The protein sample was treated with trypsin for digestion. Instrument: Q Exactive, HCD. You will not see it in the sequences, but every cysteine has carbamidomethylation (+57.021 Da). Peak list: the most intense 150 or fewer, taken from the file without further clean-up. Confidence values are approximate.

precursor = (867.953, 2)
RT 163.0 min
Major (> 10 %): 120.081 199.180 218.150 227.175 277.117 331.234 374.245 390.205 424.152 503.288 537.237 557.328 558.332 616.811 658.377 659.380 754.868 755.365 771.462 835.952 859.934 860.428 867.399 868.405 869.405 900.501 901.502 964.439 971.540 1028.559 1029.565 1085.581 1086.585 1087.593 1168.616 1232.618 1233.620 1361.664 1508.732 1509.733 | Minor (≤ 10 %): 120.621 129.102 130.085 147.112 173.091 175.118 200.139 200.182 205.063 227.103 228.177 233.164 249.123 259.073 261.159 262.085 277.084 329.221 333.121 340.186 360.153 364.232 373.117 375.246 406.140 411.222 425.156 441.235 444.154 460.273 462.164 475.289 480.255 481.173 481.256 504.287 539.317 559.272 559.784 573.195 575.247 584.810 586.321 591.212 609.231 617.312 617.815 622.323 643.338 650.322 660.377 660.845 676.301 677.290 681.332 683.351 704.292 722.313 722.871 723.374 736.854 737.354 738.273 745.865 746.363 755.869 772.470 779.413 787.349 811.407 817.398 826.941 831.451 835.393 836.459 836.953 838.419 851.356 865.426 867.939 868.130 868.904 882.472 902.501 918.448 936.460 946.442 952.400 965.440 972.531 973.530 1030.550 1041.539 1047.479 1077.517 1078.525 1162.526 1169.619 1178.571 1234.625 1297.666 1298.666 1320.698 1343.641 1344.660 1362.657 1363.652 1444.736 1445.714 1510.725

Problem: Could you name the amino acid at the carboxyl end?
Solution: Residue: lysine (K).

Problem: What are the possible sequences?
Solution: ILFEM(ox)GGAEITPEIAK (99%)

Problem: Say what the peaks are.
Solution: 120.081 -> imm(F), 129.102 -> y1-H2O+, 130.085 -> y1-NH3+, 147.112 -> y1+, 199.180 -> a2+, 200.139 -> y2-H2O+, 200.182 -> a2+ isotope, 205.063 -> internal M(ox)G, 218.150 -> y2+, 227.103 -> internal PE, 227.175 -> b2+, 228.177 -> b2+ isotope, 233.164 -> internal LF-CO, 249.123 -> internal FE-CO, 259.073 -> internal EM(ox)-H2O, 261.159 -> internal LF, 262.085 -> internal M(ox)GG, 277.084 -> internal EM(ox), 277.117 -> internal FE, 331.234 -> y3+, 333.121 -> internal M(ox)GGA, 340.186 -> internal PEI, 374.245 -> b3+, 375.246 -> b3+ isotope, 406.140 -> internal FEM(ox)-H2O, 411.222 -> internal PEIA, 424.152 -> internal FEM(ox), 425.156 -> internal FEM(ox) isotope, 441.235 -> internal EITP, 460.273 -> y4+, 475.289 -> a4+, 481.173 -> internal FEM(ox)G, 503.288 -> b4+, 504.287 -> b4+ isotope, 537.237 -> internal LFEM(ox), 539.317 -> y5-H2O+, 557.328 -> y5+, 558.332 -> y5+ isotope, 584.810 -> y12-CH4SO++, 586.321 -> b5-CH4SO+, 616.811 -> y12++, 617.312 -> y12++ isotope, 617.815 -> y12++ 2nd isotope, 622.323 -> a5+, 650.322 -> b5+, 658.377 -> y6+, 659.380 -> y6+ isotope, 660.377 -> y6+ 2nd isotope, 681.332 -> y13++, 722.871 -> y14-CH4SO++, 723.374 -> y14-CH4SO++ isotope, 745.865 -> y14-H2O++, 746.363 -> b7-H2O+, 754.868 -> y14++, 755.365 -> y14++ isotope, 755.869 -> y14++ 2nd isotope, 771.462 -> y7+, 772.470 -> y7+ isotope, 779.413 -> y15-CH4SO++, 811.407 -> y15++, 817.398 -> b8-H2O+, 835.393 -> b8+, 835.952 -> parent-CH4SO++, 836.459 -> parent-CH4SO++ isotope, 900.501 -> y8+, 901.502 -> y8+ isotope, 902.501 -> y8+ 2nd isotope, 946.442 -> b9-H2O+, 964.439 -> b9+, 965.440 -> b9+ isotope, 971.540 -> y9+, 1028.559 -> y10+, 1029.565 -> y10+ isotope, 1077.517 -> b10+, 1078.525 -> b10+ isotope, 1085.581 -> y11+, 1086.585 -> y11+ isotope, 1087.593 -> y11+ 2nd isotope, 1168.616 -> y12-CH4SO+, 1169.619 -> y12-CH4SO+ isotope, 1178.571 -> b11+, 1232.618 -> y12+, 1233.620 -> y12+ isotope, 1234.625 -> y12+ 2nd isotope, 1297.666 -> y13-CH4SO+, 1298.666 -> y13-CH4SO+ isotope, 1343.641 -> y13-H2O+, 1361.664 -> y13+, 1362.657 -> y13+ isotope, 1363.652 -> y13+ 2nd isotope, 1444.736 -> y14-CH4SO+, 1508.732 -> y14+, 1509.733 -> y14+ isotope, 1510.725 -> y14+ 2nd isotope

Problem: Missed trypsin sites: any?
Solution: None.

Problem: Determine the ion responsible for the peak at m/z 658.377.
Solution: The peak at m/z 658.377 comes from y6+, that is, the last 6 residues (TPEIAK), charge 1+.

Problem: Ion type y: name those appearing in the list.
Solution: y1, y2, y3, y4, y5, y6, y7, y8, y9, y10, y11, y12, y13, y14 and y15.

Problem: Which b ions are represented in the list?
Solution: b2, b3, b4, b5, b8, b9, b10 and b11.